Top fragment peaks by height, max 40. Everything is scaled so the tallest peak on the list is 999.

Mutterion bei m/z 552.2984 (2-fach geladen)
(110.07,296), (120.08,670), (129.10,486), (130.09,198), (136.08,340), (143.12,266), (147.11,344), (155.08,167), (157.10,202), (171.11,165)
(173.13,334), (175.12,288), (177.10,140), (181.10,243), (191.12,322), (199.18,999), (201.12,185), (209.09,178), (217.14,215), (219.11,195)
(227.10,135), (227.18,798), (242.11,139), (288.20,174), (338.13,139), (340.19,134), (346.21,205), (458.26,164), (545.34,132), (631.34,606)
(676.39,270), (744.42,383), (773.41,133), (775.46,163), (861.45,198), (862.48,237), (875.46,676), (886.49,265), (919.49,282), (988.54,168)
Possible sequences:
  SPGSVMLVSAR, probability 0.85
PTMs: none | Monoisotopic mass: 1102.5805 Da | Precursor error: +1.6 ppm | Backbone bonds with an ion: 6 of 10 | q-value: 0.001 | Protein match: Sepiapterin reductase (Spr, Q64105) | Termini: one end was not made by the enzyme | Residues whose order the peaks leave open: S1-P2, L7-A10
Fragment assignments:
(110.07,296) none, (120.08,670) none, (129.10,486) none, (130.09,198) none, (136.08,340) none, (143.12,266) none, (147.11,344) none, (155.08,167) none, (157.10,202) a(2), (171.11,165) none
(173.13,334) none, (175.12,288) y(1), (177.10,140) none, (181.10,243) none, (191.12,322) none, (199.18,999) none, (201.12,185) none, (209.09,178) none, (217.14,215) none, (219.11,195) none
(227.10,135) none, (227.18,798) none, (242.11,139) b(3), (288.20,174) none, (338.13,139) none, (340.19,134) none, (346.21,205) none, (458.26,164) none, (545.34,132) y(5), (631.34,606) none
(676.39,270) y(6), (744.42,383) none, (773.41,133) none, (775.46,163) y(7), (861.45,198) none, (862.48,237) y(8), (875.46,676) none, (886.49,265) none, (919.49,282) y(9), (988.54,168) none

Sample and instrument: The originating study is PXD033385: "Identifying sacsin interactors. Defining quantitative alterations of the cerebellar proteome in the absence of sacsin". Species listed for the study: Homo sapiens and Mus musculus. Experimental condition: strain: C57BL/6; material: cerebellum; genotype: wild type; extract: whole tissue lysate (8 M urea); method: Orbitrap Exploris 480. The digestion used trypsin. Precursor fragmentation: HCD.